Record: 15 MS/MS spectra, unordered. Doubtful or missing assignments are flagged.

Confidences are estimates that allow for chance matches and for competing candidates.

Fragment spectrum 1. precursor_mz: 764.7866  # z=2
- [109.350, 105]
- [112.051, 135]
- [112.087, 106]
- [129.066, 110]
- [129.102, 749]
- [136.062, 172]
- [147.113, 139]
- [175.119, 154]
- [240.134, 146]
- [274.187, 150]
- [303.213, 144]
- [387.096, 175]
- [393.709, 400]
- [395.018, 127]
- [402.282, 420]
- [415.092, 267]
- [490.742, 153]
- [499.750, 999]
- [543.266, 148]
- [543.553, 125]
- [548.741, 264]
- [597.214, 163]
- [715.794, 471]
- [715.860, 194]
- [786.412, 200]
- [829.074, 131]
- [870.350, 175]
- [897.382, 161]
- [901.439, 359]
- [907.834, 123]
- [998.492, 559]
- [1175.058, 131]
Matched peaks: no assignments
Call: no reliable match

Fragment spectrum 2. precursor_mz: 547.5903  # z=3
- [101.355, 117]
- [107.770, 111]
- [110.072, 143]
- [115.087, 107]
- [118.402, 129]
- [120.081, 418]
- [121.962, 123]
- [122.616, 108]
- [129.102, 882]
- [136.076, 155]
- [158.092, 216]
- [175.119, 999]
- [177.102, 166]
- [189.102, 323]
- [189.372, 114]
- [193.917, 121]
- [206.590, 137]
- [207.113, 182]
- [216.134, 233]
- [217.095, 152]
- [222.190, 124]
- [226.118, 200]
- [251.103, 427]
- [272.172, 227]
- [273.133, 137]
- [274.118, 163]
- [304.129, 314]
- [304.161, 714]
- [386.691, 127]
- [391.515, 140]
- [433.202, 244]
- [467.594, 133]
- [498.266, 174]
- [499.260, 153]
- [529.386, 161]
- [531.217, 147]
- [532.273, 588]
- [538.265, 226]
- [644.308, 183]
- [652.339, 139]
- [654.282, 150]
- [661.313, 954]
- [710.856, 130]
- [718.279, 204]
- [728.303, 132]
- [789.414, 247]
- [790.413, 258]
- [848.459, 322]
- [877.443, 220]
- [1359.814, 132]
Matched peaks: no assignments
Call: no confident match

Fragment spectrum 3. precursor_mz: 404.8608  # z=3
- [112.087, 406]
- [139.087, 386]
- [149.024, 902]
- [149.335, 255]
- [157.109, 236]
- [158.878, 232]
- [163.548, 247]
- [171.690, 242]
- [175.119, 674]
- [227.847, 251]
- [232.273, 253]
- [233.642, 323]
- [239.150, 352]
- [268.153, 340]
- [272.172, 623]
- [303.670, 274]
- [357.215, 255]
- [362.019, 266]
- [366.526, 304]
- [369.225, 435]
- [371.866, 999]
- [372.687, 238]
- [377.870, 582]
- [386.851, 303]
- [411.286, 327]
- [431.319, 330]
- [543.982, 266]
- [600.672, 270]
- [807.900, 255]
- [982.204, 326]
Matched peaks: no assignments
Call: unidentified

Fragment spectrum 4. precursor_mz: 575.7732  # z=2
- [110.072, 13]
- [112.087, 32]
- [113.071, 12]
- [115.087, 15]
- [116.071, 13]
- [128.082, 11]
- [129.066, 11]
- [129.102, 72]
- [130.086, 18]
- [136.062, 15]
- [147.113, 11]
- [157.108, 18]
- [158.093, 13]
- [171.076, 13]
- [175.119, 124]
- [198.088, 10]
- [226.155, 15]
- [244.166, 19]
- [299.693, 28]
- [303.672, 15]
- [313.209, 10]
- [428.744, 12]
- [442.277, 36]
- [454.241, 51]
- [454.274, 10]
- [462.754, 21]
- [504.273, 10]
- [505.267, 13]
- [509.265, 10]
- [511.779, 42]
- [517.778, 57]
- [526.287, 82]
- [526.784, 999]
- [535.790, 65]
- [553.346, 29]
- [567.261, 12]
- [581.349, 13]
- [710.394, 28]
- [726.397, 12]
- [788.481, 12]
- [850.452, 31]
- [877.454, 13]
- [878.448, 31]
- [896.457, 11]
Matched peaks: no assignments
Call: unassigned

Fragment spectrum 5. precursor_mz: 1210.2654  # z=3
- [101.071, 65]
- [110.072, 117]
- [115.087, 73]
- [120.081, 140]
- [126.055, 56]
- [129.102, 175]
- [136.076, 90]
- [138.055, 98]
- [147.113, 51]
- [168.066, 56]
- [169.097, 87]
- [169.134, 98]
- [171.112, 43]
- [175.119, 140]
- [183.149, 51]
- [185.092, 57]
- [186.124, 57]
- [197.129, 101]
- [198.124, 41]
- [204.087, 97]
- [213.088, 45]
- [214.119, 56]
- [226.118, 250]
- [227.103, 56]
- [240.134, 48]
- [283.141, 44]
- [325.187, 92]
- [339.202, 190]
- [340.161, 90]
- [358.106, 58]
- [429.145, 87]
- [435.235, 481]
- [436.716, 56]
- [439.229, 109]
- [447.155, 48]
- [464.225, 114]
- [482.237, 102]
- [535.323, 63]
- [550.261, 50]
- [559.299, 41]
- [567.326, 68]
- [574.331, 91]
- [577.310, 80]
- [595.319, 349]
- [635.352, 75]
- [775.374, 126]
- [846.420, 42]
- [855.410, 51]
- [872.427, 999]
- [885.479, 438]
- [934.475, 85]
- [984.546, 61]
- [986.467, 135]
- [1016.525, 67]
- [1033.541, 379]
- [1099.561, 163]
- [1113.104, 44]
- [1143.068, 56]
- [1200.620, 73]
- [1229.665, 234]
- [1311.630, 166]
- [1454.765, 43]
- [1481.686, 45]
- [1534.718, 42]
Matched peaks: no assignments
Call: none found

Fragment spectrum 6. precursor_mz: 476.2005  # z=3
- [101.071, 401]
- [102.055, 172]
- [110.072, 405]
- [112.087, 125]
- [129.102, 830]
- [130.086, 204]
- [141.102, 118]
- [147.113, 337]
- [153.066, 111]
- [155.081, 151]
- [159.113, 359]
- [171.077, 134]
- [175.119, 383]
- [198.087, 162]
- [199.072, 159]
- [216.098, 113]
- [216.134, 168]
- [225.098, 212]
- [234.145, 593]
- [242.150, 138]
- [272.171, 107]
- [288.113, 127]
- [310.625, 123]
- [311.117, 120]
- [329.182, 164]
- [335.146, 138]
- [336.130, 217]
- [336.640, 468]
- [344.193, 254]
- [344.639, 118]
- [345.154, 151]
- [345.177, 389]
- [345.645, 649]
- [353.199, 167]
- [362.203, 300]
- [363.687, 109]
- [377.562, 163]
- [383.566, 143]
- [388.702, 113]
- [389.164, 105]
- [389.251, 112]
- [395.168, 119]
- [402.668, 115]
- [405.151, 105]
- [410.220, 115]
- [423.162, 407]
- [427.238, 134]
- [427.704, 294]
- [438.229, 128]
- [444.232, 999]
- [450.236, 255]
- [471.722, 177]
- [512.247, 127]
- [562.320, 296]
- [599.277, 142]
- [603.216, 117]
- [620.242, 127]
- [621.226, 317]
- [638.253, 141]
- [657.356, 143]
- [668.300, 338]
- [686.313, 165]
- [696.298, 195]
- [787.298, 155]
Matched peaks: no assignments
Call: not identified

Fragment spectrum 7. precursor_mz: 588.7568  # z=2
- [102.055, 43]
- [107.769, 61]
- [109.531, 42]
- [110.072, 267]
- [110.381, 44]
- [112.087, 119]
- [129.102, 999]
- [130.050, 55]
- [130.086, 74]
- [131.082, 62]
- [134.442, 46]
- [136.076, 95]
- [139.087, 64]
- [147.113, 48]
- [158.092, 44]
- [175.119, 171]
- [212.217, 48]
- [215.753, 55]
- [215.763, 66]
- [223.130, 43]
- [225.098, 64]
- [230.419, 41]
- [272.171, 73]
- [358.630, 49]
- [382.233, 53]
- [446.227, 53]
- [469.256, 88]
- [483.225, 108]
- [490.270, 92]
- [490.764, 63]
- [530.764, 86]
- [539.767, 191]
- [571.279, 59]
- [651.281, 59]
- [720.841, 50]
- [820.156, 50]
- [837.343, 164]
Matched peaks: no assignments
Call: no confident match

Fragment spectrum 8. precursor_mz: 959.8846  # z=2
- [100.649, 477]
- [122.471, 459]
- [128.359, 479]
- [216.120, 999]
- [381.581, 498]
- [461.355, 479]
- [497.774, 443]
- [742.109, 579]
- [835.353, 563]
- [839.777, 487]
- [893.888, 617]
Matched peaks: no assignments
Call: no reliable match

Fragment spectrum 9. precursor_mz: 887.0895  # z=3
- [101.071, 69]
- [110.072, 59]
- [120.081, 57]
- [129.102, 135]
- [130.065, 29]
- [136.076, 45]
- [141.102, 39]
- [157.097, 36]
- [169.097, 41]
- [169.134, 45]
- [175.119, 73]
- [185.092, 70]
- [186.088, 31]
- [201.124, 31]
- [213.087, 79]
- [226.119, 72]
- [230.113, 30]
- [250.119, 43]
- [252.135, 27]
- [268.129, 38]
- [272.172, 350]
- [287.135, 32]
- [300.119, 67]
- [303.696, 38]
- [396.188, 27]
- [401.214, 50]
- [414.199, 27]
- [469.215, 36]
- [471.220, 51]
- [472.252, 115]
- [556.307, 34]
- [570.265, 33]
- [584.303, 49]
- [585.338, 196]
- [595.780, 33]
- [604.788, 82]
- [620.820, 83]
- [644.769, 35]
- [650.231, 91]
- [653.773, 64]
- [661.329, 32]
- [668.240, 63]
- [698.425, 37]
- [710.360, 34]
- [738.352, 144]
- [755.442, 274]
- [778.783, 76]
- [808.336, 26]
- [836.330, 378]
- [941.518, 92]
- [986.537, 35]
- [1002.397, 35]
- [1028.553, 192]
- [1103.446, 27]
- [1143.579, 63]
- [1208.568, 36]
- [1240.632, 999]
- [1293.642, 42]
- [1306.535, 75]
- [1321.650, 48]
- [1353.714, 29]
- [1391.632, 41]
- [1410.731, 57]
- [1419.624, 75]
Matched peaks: 175.12 = y1, 272.17 = y2, 401.21 = y3, 472.25 = y4, 585.34 = y5, 698.43 = y6, 755.44 = y7, 941.52 = y8, 1028.55 = y9, 1143.58 = y10, 1240.63 = y11, 620.82 = y11 2+, 1353.71 = y12, 1410.73 = y13, 668.24 = b5, 836.33 = b7, 1306.54 = b12, 653.77 = b12 2+, 1419.62 = b13, 469.22 = b4-H3PO4, 570.27 = b5-H3PO4, 650.23 = b5-H2O, 738.35 = b7-H3PO4, 1002.40 = b9-H2O, 1103.45 = b10-H2O, 1208.57 = b12-H3PO4, 604.79 = b12-H3PO4 2+, 644.77 = b12-H2O 2+, 1321.65 = b13-H3PO4, 661.33 = b13-H3PO4 2+, 808.34 = a7, 1391.63 = a13, 141.10 = internal-PA-CO, 157.10 = internal-PS-CO, 169.10 = internal-PA, 185.09 = internal-PS, 186.09 = internal-QG, 213.09 = internal-PD, 230.11 = internal-TQ, 287.14 = internal-TQG, 300.12 = internal-PDS, 414.20 = internal-PSTQ, 471.22 = internal-PSTQG, 584.30 = internal-PSTQGL, 101.07 = immonium Q
Call: RES(+79.97)NTPAPSTQGLPDSWGIIAEPR, moderate, 70% or RESNT(+79.97)PAPSTQGLPDSWGIIAEPR, very low, 30%
Organism: Homo sapiens

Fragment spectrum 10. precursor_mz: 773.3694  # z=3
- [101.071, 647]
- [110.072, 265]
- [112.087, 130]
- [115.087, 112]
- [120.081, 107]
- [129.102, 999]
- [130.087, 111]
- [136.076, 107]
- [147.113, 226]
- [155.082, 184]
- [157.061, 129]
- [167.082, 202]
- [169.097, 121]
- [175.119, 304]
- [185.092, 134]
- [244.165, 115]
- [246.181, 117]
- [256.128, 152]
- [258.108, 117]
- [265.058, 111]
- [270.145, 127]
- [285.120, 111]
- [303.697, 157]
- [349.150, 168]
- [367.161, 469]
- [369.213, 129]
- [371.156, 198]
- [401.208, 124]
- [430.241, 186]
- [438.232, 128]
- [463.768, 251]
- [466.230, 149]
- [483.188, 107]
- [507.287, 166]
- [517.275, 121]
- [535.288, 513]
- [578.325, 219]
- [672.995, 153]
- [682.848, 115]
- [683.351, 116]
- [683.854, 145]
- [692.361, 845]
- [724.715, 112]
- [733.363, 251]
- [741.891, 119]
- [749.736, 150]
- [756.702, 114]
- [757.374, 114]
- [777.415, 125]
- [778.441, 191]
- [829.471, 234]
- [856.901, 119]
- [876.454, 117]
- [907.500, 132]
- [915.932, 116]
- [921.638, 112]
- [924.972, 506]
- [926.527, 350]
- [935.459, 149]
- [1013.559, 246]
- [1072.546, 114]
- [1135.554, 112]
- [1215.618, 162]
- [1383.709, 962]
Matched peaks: 147.11 = y1, 246.18 = y2, 829.47 = y7, 926.53 = y8, 463.77 = y8 2+, 1013.56 = y9, 507.29 = y9 2+, 1215.62 = y11, 1383.71 = y13, 692.36 = y13 2+, 741.89 = y14 2+, 777.42 = y15 2+, 876.45 = y17 2+, 129.10 = y1-H2O, 130.09 = y1-NH3, 683.35 = y13-H2O 2+, 157.06 = b2-H2O, 285.12 = b3-H2O, 256.13 = internal-PAS, 270.15 = internal-PTA, 369.21 = internal-PTAV, 371.16 = internal-PASD, 101.07 = immonium Q, 683.85 = y13-H2O 2+ M+1
Call: SSQPS(+79.97)PTAVPASDSPPTKQEVK, low, 55% or SS(+79.97)QPSPTAVPASDSPPTKQEVK, very low, 25% or S(+79.97)SQPSPTAVPASDSPPTKQEVK, very low, 15%
Organism: Homo sapiens

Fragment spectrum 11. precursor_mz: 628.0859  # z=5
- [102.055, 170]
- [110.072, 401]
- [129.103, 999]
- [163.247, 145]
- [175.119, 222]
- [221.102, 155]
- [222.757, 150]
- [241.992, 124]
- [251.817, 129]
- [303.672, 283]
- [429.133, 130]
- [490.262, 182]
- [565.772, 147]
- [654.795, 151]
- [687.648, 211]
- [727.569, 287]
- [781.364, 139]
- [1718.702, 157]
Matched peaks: no assignments
Call: not identified

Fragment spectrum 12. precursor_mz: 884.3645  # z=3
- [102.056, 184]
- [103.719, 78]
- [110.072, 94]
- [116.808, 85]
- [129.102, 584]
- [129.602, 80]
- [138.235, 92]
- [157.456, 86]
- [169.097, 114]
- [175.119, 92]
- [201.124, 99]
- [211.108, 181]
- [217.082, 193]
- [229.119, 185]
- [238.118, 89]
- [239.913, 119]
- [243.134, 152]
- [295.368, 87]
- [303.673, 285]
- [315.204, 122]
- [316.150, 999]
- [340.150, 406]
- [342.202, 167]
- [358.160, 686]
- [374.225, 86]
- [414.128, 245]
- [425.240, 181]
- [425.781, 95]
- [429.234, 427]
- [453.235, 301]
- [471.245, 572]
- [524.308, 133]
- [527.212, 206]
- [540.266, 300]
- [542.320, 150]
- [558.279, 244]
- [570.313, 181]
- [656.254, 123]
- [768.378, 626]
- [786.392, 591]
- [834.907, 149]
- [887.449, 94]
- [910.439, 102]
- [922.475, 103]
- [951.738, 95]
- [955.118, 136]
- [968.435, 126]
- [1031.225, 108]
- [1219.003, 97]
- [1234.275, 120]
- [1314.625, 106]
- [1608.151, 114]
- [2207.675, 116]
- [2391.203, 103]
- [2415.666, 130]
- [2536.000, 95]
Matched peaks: no assignments
Call: unknown

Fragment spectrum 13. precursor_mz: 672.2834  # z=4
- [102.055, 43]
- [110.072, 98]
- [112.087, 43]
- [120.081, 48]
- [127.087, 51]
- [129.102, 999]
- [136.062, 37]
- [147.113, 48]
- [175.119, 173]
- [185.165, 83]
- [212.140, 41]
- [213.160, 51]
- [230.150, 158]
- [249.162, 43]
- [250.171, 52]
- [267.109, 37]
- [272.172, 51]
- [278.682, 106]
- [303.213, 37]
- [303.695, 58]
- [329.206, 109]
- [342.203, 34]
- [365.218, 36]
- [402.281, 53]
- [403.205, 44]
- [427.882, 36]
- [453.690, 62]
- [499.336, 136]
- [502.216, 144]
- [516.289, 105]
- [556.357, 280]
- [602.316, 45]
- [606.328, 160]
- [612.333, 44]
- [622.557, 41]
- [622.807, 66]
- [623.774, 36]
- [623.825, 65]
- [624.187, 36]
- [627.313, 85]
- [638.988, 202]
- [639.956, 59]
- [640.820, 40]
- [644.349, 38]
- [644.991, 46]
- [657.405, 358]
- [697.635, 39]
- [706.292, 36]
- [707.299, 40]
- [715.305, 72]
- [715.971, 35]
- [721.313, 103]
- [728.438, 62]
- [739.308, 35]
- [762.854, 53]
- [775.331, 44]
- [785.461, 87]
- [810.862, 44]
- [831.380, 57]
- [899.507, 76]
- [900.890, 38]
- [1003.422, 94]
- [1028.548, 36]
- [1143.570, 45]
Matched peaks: no assignments
Call: none found

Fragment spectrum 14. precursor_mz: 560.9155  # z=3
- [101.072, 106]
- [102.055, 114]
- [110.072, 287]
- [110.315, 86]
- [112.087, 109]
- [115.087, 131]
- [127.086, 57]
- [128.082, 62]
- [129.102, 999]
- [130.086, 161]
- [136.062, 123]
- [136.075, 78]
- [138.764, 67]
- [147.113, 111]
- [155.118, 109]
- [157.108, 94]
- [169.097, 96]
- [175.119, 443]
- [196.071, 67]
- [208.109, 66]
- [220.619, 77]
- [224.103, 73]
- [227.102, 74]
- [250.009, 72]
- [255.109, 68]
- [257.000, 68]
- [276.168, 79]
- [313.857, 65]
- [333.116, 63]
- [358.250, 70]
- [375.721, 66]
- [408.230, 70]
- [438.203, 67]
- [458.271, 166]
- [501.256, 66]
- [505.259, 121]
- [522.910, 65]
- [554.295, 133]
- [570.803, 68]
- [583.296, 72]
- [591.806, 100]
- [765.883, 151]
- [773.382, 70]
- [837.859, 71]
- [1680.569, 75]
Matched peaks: no assignments
Call: unidentified

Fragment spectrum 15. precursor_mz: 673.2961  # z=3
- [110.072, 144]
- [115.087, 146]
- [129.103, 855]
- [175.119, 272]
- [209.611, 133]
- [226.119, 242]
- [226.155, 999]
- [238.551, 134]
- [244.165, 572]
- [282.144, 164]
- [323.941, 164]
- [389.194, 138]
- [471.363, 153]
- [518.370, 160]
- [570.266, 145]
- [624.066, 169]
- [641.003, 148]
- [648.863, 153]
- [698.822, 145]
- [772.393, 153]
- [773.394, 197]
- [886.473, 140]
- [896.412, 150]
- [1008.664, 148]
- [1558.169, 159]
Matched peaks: no assignments
Call: none found

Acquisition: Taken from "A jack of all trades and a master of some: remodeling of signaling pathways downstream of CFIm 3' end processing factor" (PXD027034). Sample source (organism): Homo sapiens. Which instrument? Q Exactive HF.